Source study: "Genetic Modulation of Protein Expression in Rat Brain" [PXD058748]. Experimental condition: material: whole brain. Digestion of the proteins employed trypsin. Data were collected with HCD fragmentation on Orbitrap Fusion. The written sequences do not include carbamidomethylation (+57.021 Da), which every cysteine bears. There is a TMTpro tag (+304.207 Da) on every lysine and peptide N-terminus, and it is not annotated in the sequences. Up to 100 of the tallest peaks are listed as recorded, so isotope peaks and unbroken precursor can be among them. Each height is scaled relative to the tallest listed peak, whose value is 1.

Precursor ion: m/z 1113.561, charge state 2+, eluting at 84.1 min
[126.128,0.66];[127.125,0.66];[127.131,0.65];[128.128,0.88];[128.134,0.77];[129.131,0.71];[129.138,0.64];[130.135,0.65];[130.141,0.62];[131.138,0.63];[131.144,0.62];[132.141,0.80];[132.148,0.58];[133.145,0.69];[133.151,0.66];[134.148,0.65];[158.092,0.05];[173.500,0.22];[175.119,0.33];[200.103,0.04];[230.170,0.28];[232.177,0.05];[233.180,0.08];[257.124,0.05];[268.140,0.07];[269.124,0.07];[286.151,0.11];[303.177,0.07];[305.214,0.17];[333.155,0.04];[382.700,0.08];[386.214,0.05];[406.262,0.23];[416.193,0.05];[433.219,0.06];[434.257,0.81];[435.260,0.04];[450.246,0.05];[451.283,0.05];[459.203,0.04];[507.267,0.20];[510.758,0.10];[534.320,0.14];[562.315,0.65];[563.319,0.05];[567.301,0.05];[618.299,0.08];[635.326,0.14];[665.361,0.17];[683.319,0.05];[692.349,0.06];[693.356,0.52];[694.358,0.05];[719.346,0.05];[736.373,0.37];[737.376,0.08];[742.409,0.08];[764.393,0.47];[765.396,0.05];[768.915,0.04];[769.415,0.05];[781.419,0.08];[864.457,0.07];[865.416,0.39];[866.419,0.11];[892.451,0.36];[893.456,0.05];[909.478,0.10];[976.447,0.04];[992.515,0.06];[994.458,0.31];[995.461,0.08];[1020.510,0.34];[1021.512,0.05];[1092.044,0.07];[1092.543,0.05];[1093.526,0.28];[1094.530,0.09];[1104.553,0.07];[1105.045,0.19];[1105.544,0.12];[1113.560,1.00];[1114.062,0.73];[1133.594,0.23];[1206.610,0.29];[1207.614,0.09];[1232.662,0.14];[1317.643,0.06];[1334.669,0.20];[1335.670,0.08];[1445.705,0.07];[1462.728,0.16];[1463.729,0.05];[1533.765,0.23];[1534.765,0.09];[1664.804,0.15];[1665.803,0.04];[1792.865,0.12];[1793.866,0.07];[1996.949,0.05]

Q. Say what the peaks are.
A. 175.119 y1 +R, 303.177 y2 +Q, 450.246 y3 +F, 507.267 y4 +G, 635.326 y5 +Q, 736.373 y6 +T, 865.416 y7 +E, 994.458 y8 +E, 1093.526 y9 +V, 1206.610 y10 +L, 1334.669 y11 +Q, 1462.728 y12 +Q, 1533.765 y13 +A, 1664.804 y14 +M, 1792.865 y15 +Q, 434.257 b1 +E, 562.315 b2 +Q, 693.356 b3 +M, 764.393 b4 +A, 892.451 b5 +Q, 1020.510 b6 +Q, 1133.594 b7 +L, 1232.662 b8 +V, 158.092 y1-NH3, 286.151 y2-NH3, 433.219 y3-NH3, 618.299 y5-NH3, 719.346 y6-NH3, 976.447 y8-H2O, 1317.643 y11-NH3, 1445.705 y12-NH3, 406.262 a1, 534.320 a2, 665.361 a3, 864.457 a5, 992.515 a6, 1104.553 p-H2O++, 1105.045 p-NH3++, 1113.560 p++, 200.103 int AQ, 257.124 int QQ, 333.155 int QGF, 459.203 int QMAQ, 305.214 intact tag, 126.128 reporter, 127.125 reporter, 127.131 reporter, 128.128 reporter, 128.134 reporter, 129.131 reporter, 129.138 reporter, 130.135 reporter, 130.141 reporter, 131.138 reporter, 131.144 reporter, 132.141 reporter, 132.148 reporter, 133.145 reporter, 133.151 reporter, 134.148 reporter, 435.260 b1 iso1, 563.319 b2 iso1, 694.358 b3 iso1, 737.376 y6 iso1, 765.396 b4 iso1, 866.419 y7 iso1, 893.456 b5 iso1, 995.461 y8 iso1, 1021.512 b6 iso1, 1094.530 y9 iso1, 1105.544 p-NH3++ iso1, 1114.062 p++ iso1, 1207.614 y10 iso1, 1335.670 y11 iso1, 1463.729 y12 iso1, 1534.765 y13 iso1, 1665.803 y14 iso1, 1793.866 y15 iso1

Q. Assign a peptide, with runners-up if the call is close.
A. EQMAQQLVEETQGFQR
Certainty: almost certain, 99%

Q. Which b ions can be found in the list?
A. b1, b2, b3, b4, b5, b6, b7 and b8.

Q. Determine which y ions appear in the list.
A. y1, y2, y3, y4, y5, y6, y7, y8, y9, y10, y11, y12, y13, y14 and y15.

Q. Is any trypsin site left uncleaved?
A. None.

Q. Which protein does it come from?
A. Plectin (Plec, P30427), residues 2491 to 2506.